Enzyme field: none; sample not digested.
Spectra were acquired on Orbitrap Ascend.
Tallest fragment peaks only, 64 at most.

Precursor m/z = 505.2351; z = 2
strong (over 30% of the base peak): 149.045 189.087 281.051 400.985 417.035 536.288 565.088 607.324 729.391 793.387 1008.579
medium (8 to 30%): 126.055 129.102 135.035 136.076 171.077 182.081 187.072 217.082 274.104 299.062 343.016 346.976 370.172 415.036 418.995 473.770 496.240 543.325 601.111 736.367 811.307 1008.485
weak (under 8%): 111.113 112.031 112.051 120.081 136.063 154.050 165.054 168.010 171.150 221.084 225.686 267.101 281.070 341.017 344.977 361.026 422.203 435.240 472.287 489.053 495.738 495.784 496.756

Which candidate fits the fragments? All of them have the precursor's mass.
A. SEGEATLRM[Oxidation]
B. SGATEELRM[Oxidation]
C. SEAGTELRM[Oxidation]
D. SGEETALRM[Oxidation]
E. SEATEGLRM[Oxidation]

SEGEATLRM[Oxidation], labeled A. Ion matches (b and y): 7 for A, 1 for B, 3 for C, 4 for D and 3 for E.

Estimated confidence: firm
Interpreted peaks: 189.087 a2, 217.082 b2, 274.104 b3, 435.240 y3, 472.287 y4-CH4SO, 536.288 y4, 543.325 y5-CH4SO, 607.324 y5, 729.391 y7-CH4SO, 736.367 y6, 793.387 y7